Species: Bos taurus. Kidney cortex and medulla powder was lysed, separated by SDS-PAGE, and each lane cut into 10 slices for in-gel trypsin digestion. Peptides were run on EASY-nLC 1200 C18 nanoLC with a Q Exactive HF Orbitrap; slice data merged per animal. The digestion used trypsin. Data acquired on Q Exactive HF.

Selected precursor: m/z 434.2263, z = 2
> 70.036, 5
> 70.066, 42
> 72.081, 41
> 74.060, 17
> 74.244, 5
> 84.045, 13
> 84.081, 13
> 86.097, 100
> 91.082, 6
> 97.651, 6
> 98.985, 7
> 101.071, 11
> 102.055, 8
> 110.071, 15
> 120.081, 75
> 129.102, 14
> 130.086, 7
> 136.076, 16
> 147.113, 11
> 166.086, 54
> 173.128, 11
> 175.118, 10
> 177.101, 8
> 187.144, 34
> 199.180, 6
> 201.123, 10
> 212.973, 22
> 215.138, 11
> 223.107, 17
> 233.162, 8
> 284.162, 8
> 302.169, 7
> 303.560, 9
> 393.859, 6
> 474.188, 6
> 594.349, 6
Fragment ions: 166.086 -> y1 | 223.107 -> y2 | 215.138 -> b2 | 302.169 -> b3 | 284.162 -> b3-H2O | 74.060 -> a1 | 187.144 -> a2 | 173.128 -> internal LS-CO | 201.123 -> internal LS | 84.045 -> imm(E-H2O) | 86.097 -> imm(L/I) | 102.055 -> imm(E) | 120.081 -> imm(F)
Top hit: TLSIETGF
Confidence: highly likely, 95%
Error: -0.6 ppm | Intensity explained: 57% | Bond coverage: 4 of 7 | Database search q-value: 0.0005 | Source protein: ATP-dependent 6-phosphofructokinase, liver type (PFKL, A1A4J1) | Position in protein: 773-780 | Neutral mass: 866.438 Da | Order not fixed by the main ion series: T1-L2, I4-T6